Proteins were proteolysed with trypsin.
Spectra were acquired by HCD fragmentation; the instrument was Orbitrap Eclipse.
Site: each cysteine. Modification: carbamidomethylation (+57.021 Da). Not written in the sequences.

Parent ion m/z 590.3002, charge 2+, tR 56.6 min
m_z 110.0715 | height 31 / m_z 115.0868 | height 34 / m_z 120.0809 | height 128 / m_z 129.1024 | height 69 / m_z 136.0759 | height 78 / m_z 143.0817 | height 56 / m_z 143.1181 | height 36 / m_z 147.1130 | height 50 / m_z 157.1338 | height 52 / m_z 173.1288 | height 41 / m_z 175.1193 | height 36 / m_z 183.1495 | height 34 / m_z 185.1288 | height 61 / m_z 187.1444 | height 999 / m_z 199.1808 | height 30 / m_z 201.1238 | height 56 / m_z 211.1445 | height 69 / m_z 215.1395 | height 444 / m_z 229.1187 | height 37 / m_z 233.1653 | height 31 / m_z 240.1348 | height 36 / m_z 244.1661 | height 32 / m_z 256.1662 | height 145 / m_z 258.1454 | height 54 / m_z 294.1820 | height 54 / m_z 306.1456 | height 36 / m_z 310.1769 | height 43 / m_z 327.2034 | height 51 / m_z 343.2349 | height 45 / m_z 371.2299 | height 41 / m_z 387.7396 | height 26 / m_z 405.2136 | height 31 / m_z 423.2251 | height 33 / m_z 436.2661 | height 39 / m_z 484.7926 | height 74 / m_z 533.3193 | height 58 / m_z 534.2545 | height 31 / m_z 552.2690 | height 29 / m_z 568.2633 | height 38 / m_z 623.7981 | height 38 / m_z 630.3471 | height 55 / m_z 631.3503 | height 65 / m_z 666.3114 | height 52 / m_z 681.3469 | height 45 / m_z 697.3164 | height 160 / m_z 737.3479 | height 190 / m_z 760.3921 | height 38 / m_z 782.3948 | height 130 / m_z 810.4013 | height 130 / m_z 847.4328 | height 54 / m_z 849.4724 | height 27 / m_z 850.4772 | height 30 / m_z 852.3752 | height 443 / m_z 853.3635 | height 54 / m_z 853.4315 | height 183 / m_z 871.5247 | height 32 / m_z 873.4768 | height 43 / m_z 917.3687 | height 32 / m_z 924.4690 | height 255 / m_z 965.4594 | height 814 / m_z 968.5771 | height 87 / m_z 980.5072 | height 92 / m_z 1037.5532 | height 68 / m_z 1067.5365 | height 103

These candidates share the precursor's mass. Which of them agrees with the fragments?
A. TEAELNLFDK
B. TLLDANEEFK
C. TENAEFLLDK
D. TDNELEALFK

Option: B; peptide: TLLDANEEFK.

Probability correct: 99%
Assignments: 187.14 a2; 965.46 y8; 215.14 b2; 852.38 y7; 737.35 y6; 120.08 immonium F; 129.10 y1-H2O; 294.18 y2; 666.31 y5; 147.11 y1; 229.12 internal LD; 423.23 y3; 534.25 y4-H2O; 405.21 y3-H2O; 552.27 y4
Likely interfering peptide: ISGLIYEETR, charge 2, m/z 590.82; its peaks: 175.12 y1; 201.12 b2; 258.15 b3; 371.23 b4; 697.32 y5; 810.40 y6; 980.51 y8; 1067.54 y9